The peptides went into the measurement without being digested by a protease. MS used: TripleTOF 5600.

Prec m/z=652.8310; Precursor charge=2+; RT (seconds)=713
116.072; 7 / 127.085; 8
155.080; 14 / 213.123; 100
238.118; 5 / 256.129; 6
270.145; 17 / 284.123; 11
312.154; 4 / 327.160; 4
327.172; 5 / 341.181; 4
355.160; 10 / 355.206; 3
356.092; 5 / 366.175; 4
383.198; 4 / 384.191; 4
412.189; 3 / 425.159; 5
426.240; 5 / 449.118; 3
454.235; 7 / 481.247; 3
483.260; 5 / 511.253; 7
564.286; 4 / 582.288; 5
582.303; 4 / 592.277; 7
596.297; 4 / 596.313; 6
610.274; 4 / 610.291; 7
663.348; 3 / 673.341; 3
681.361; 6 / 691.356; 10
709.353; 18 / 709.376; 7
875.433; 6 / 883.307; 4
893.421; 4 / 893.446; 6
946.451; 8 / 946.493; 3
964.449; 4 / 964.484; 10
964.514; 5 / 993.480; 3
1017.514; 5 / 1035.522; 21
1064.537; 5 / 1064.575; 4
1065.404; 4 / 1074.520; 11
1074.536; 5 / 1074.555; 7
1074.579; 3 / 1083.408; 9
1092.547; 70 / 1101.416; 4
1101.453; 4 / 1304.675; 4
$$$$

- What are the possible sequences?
  VPDAAGPTPSAAGPP, probability 99%

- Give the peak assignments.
  213.123 (y2), 1092.547 (b13), 1035.522 (b12), 709.353 (b8), 270.145 (y3), 1074.520 (b13-H2O), 964.484 (b11), 691.356 (b8-H2O), 946.451 (b11-H2O), 116.072 (y1), 454.235 (b5), 511.253 (b6), 681.361 (a8), 893.446 (b10), 875.433 (b10-H2O), 256.129 (int. GPT), 483.260 (a6), 1017.514 (b12-H2O), 426.240 (a5), 238.118 (int. GPT-H2O), 384.191 (int. PSAAG), 596.297 (y7), 383.198 (b4), 312.154 (b3), 341.181 (y4), 481.247 (y6-H2O), 412.189 (int. PDAAG)